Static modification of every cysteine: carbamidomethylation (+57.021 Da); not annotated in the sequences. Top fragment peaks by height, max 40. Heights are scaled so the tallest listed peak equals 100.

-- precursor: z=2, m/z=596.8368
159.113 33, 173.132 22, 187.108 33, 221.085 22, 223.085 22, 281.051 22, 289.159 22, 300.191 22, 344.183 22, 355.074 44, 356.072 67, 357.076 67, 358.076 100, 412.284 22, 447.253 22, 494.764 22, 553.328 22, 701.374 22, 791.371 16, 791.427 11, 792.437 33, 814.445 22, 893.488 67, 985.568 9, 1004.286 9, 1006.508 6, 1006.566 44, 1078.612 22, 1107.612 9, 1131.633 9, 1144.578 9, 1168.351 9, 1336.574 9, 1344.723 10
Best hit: SVLTDFKLNR (confident)
PTMs: none; Elemental formula: C53H89N15O16; Monoisotopic mass: 1191.6612 Da; Mass error: -1.8 ppm; Explained intensity: 34%; Backbone bonds with an ion: 6 of 9; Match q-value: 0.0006; Precursor neutral mass: 1191.659 Da; Order taken from the database: D5-K7, N9-R10
Assignments: 289.16: y2; 792.44: y6; 893.49: y7; 447.25: y7(2+); 1006.57: y8; 553.33: y9(2+); 187.11: b2; 300.19: b3; 791.43: b7; 159.11: a2

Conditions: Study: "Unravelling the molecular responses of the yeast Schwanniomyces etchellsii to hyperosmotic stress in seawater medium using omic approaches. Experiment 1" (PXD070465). Conditions of this sample: organism: Schwanniomyces etchellsii; strain: CECT 11406; material: yeast cells. Protease used: trypsin. Instrument: TripleTOF 6600+.